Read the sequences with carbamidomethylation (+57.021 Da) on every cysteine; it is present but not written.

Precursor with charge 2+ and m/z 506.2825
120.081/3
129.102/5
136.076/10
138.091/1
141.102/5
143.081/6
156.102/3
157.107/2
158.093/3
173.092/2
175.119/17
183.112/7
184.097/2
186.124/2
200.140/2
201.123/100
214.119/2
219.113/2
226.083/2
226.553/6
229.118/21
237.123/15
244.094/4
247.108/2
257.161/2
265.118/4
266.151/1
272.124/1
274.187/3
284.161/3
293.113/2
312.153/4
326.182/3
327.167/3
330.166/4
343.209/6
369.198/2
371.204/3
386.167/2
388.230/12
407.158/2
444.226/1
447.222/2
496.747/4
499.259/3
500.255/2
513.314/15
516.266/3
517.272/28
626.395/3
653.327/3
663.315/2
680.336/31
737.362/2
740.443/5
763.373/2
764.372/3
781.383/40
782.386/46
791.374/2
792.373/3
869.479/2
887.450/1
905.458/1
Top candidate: AAENIGLPAR
P(correct): 90%
Calculated mass: 1010.5509 Da; Bond coverage: 6 of 9; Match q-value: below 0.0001; Organism: Fervidobacterium pennivorans; Neutral mass: 1010.550 Da; Order not fixed by the main ion series: G6-L7, P8-A9
Peak identities: 175.119: y1, 513.314: y5, 143.081: b2, 343.209: y3, 740.443: y7, 626.395: y6, 326.182: y3-NH3, 158.093: y1-NH3, 257.161: y5^2, 869.479: y8, 386.167: b4, 157.107: y1-H2O, 272.124: b3

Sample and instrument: The sample was taken from Fervidobacterium pennivorans DSM 9078. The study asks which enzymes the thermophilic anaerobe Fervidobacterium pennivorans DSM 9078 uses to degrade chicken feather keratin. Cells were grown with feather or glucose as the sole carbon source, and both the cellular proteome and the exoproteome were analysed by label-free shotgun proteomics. Conditions of this sample: strain: DSM 9078; genome: CP003260. Enzyme used for proteolysis: trypsin. Acquisition was done on Orbitrap Exploris 480.